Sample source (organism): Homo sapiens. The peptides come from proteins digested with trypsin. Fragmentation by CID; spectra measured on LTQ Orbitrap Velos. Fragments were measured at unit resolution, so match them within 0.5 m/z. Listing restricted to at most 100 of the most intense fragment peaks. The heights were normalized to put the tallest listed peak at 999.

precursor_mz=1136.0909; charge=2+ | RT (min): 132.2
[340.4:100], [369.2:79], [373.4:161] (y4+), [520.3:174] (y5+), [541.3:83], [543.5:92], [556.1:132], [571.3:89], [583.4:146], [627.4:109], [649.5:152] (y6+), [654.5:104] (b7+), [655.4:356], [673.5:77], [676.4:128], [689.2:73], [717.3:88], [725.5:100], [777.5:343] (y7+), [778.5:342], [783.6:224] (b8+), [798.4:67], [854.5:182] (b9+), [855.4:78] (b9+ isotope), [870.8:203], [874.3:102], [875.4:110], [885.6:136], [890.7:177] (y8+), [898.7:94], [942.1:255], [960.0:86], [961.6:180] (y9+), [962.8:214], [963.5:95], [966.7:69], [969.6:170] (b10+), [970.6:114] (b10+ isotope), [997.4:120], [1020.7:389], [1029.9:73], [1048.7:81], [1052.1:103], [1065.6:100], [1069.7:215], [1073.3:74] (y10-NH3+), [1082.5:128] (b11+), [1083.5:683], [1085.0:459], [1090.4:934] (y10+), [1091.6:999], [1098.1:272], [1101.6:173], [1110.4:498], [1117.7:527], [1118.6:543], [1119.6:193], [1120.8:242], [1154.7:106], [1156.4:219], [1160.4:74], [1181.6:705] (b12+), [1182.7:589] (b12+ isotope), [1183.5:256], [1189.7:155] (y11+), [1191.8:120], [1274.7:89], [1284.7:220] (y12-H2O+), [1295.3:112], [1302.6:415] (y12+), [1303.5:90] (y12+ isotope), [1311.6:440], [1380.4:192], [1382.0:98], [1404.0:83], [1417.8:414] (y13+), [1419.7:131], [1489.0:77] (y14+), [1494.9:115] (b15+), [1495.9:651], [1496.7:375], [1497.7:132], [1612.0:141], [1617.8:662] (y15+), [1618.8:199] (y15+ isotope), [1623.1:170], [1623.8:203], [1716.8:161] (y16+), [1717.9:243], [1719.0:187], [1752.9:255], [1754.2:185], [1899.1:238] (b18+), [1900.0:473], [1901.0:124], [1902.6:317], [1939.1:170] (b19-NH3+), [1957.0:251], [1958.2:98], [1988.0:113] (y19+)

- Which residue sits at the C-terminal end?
  Residue: serine (S).

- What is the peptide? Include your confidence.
  GLIDGVVEADLVEALQEFGPIS [0.99]

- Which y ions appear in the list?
  y4, y5, y6, y7, y8, y9, y10, y11, y12, y13, y14, y15, y16 and y19.

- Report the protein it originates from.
  Heterogeneous nuclear ribonucleoprotein L (HNRNPL, P14866), residues 108 to 129.

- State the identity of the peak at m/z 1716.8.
  That's y16+ at m/z 1716.8, in other words the last 16 residues (VEADLVEALQEFGPIS), charge 1+.